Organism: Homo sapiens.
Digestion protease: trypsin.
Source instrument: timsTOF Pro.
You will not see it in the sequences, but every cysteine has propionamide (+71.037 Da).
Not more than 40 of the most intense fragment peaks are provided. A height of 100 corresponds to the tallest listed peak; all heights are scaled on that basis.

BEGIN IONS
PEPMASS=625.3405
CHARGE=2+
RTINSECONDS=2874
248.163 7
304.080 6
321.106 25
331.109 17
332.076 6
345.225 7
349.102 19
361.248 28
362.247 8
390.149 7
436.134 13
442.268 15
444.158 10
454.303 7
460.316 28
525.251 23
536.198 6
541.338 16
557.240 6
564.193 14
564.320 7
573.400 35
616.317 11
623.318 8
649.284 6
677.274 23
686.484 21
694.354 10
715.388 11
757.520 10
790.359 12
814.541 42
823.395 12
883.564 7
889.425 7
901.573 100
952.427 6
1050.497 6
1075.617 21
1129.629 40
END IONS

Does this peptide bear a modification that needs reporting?
None.

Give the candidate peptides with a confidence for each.
1) CCSGAIIVLTK (confidence 0.99)

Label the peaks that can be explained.
248.16 is y2 | 321.11 is a2 | 349.10 is b2 | 361.25 is y3 | 390.15 is internal CSGA | 436.13 is b3 | 460.32 is y4 | 536.20 is a5 | 564.19 is b5 | 573.40 is y5 | 649.28 is a6 | 677.27 is b6 | 686.48 is y6 | 757.52 is y7 | 790.36 is b7 | 814.54 is y8 | 883.56 is y9-18 | 889.43 is b8 | 901.57 is y9 | 1075.62 is y10

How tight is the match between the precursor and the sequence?
Error in ppm: +7.5 (calculated m/z 625.3358).